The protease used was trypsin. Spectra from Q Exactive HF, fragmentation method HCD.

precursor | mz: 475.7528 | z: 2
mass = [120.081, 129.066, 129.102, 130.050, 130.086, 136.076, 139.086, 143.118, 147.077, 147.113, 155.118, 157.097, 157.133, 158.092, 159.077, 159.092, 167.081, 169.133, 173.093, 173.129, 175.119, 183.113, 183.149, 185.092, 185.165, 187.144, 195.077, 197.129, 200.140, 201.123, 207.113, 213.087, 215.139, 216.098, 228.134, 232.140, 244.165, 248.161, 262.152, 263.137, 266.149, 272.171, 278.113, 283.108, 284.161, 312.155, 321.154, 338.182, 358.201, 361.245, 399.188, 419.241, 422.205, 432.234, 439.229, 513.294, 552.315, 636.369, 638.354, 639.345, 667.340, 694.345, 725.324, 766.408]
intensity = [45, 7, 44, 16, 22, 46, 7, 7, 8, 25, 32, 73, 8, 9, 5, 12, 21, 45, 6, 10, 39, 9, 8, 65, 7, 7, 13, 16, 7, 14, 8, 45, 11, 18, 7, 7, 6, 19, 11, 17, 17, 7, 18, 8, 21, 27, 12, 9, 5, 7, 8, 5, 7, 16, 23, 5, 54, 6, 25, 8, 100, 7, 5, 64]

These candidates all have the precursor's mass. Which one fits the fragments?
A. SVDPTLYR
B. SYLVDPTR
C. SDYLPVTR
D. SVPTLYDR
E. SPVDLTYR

Option E.

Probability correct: 0.99
Peak annotations:
136.076	imm(Y)
157.097	a2+
158.092	y1-NH3+
167.081	b2-H2O+
169.133	int(PV-CO)
175.119	y1+
185.092	b2+
187.144	int(LT-CO)
197.129	int(PV)
215.139	int(LT)
266.149	b3-H2O+
284.161	b3+
312.155	int(PVD)
321.154	y2-NH3+
338.182	y2+
399.188	b4+
422.205	y3-NH3+
432.234	y7++
439.229	y3+
552.315	y4+
667.340	y5+
766.408	y6+